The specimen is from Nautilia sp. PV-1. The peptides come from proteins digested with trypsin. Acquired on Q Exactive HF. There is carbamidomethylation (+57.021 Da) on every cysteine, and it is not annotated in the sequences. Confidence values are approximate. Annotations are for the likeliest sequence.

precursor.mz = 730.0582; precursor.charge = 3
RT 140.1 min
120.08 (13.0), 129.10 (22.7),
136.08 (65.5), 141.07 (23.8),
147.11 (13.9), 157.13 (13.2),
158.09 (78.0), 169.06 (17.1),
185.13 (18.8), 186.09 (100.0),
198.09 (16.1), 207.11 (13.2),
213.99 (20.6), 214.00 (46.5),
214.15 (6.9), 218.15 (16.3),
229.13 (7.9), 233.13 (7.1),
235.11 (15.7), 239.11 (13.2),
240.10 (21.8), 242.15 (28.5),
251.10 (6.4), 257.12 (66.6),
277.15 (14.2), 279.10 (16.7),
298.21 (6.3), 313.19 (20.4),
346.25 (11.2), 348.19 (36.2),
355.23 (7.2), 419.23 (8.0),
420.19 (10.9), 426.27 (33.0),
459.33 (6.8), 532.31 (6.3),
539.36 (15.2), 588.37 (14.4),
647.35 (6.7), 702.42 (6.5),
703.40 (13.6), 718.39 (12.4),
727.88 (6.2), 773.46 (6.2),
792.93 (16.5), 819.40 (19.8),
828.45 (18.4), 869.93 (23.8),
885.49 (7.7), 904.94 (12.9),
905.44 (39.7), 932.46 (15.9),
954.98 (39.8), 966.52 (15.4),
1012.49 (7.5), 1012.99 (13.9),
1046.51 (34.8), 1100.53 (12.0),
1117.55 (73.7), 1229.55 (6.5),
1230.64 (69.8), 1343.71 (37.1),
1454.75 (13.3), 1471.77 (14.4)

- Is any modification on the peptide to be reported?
  The answer is no.

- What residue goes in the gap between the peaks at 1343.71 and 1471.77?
  gap=128.06; residue=glutamine (Q); residue mass=128.06

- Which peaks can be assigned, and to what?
  - y1-H2O, 129.10
- Y immonium, 136.08
- y1, 147.11
- LA-CO internal, 157.13
- a2, 158.09
- b2-NH3, 169.06
- LA internal, 185.13
- b2, 186.09
- AY-CO internal, 207.11
- LQ-CO internal, 214.15
- y2, 218.15
- a3, 229.13
- AY internal, 235.11
- b3-H2O, 239.11
- b3-NH3, 240.10
- LQ internal, 242.15
- b3, 257.12
- YL internal, 277.15
- LAL internal, 298.21
- ALQ internal, 313.19
- y3, 346.25
- AYL internal, 348.19
- LQI internal, 355.23
- AAYL internal, 419.23
- b4, 420.19
- LALQ internal, 426.27
- y4, 459.33
- y5, 588.37
- y6, 703.40
- y13-NH3(2+), 727.88
- y14(2+), 792.93
- y15(2+), 828.45
- y8, 932.46
- y17(2+), 966.52
- y9, 1046.51
- y10-NH3, 1100.53
- y10, 1117.55
- y11, 1230.64
- y12, 1343.71
- y13-NH3, 1454.75
- y13, 1471.77

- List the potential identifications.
  NAAYLALQILANNDDELKAK
ID confidence: near certain